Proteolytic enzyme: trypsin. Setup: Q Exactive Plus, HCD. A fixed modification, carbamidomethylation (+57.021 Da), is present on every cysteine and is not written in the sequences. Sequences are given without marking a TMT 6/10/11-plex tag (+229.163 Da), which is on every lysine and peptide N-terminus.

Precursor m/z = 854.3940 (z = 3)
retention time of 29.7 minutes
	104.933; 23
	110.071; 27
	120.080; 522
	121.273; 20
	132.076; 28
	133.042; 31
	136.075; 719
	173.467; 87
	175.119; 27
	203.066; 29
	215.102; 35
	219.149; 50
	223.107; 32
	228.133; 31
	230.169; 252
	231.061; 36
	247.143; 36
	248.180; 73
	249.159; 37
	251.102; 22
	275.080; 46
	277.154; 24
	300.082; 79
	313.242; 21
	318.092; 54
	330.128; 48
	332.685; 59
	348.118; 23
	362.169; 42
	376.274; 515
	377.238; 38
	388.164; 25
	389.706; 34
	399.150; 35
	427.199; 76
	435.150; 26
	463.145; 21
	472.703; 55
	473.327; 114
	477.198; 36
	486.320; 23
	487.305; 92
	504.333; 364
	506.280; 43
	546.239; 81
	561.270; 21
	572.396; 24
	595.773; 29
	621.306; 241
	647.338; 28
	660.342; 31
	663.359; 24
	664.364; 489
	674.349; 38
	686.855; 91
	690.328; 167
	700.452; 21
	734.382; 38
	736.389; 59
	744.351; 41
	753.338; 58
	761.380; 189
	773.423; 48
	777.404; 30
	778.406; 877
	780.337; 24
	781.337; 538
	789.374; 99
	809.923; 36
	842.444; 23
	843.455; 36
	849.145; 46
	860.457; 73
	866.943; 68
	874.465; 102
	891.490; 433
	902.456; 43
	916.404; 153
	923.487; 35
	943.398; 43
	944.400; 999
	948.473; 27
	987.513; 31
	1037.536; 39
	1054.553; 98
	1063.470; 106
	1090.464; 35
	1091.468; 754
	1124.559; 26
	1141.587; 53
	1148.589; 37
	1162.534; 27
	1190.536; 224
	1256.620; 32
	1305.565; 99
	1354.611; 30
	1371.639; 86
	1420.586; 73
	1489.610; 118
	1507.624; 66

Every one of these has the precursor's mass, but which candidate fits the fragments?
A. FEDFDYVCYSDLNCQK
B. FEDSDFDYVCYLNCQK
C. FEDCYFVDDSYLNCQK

C (FEDCYFVDDSYLNCQK). Totals of matched b and y ions: 12 for A, 12 for B and 21 for C.

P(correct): 99%
Labelled peaks: imm F (120.08), imm C(cam) (133.04), imm Y (136.08), internal-DS (203.07), internal-VD (215.10), internal-FV-CO (219.15), internal-SY-CO (223.11), internal-LN (228.13), tag ion (230.17), internal-DD (231.06), internal-FV (247.14), internal-YL-CO (249.16), internal-SY (251.10), internal-NC (275.08), internal-YL (277.15), internal-DDS-H2O (300.08), internal-DDS (318.09), internal-VDD (330.13), y(3)^2+ (332.69), internal-FVD (362.17), y(1) (376.27), b(1) (377.24), internal-LNC (388.16), y(4)^2+ (389.71), internal-FVDD (477.20), y(2)-H2O (486.32), y(2)-NH3 (487.31), y(2) (504.33), b(2) (506.28), b(3) (621.31), y(3)-NH3 (647.34), y(3) (664.36), a(4) (753.34), y(4)-NH3 (761.38), y(4) (778.41), b(4) (781.34), y(5)-NH3 (874.47), y(5) (891.49), a(5) (916.40), b(5) (944.40), y(6)-NH3 (1037.54), y(6) (1054.55), a(6) (1063.47), b(6) (1091.47), y(7)-NH3 (1124.56), y(7) (1141.59), a(7) (1162.53), b(7) (1190.54), y(8) (1256.62), b(8) (1305.57), y(9)-NH3 (1354.61), y(9) (1371.64), b(9) (1420.59), b(10)-H2O (1489.61), b(10) (1507.62)